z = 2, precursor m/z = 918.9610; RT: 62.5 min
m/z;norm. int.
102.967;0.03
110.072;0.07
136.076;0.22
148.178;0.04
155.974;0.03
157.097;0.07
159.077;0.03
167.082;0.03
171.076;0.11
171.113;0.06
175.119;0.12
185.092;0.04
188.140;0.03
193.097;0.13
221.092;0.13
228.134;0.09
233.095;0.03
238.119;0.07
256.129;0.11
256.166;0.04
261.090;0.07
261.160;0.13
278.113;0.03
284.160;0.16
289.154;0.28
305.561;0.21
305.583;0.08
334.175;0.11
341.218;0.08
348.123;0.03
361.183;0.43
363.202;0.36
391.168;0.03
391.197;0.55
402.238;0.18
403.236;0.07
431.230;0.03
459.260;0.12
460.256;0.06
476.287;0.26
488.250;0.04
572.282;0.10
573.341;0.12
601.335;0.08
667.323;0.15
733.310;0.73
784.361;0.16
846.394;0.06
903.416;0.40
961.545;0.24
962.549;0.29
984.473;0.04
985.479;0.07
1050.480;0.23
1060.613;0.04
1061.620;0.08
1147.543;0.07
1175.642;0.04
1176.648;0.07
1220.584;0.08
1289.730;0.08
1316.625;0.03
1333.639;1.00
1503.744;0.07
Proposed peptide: GYIGLP(ox)GLFGLP(ox)GSDGER [fair, 75%]
Precursor neutral mass: 1835.907 Da
Peak labels: 1333.639 [y13]; 733.310 [y7]; 391.197 [b4]; 361.183 [y3]; 903.416 [y9]; 363.202 [a4]; 1050.480 [y10]; 136.076 [imm. Y]; 284.160 [int GLP(ox)]; 667.323 [y13++]; 261.160 [int LF]; 221.092 [b2]; 193.097 [a2]; 175.119 [y1]; 334.175 [b3]; 171.076 [int P(ox)G]; 601.335 [int P(ox)GLFGL]; 1220.584 [y12]; 1503.744 [y15]; 171.113 [int IG]; 846.394 [y8]; 488.250 [int P(ox)GLFG]; 431.230 [int P(ox)GLF]

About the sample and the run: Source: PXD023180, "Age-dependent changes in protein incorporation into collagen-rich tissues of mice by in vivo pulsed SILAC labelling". Material from Mus musculus was analysed. The peptides result from digestion with trypsin. Ion dissociation was performed by HCD.